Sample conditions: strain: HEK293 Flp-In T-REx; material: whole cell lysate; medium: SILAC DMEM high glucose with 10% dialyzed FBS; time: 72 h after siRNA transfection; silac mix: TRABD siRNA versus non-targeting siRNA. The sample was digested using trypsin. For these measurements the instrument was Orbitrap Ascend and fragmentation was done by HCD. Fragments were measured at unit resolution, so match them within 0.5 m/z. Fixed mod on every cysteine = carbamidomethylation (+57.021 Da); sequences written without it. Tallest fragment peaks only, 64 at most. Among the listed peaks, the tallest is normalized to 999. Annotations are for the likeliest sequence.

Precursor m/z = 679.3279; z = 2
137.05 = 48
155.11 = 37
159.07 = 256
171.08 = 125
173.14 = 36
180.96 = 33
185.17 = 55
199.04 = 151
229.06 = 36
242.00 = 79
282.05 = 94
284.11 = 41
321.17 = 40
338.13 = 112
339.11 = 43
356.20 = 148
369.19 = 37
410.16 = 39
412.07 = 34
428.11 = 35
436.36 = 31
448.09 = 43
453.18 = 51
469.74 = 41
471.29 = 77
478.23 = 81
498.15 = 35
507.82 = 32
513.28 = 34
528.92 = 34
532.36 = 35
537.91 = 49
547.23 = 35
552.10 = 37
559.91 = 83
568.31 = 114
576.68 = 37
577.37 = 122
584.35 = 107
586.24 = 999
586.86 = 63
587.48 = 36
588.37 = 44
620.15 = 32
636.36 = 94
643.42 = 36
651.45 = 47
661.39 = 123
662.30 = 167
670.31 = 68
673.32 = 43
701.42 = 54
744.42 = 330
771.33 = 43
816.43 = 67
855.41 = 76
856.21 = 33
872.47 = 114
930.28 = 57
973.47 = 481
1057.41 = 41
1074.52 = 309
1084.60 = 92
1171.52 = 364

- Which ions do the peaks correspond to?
  y1 +K(+8): 155.11
y3 +NS: 356.20
y4 +D: 471.29
y5 +L: 584.35
y6 +C: 744.42
y7 +Q: 872.47
y8 +T: 973.47
y9 +T: 1074.52
y9^2: 537.91
y10 +P: 1171.52
y10^2: 586.24
b3 +SVP: 284.11
y1-H2O: 137.05
y3-H2O: 338.13
y4-H2O: 453.18
y7-NH3: 855.41
y8-H2O^2: 478.23
y9-NH3: 1057.41
y10-H2O^2: 577.37
a2: 159.07
p-H2O^2: 670.31

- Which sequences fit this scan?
  SVPTTQCLDNSK(+8) [confident, 99%]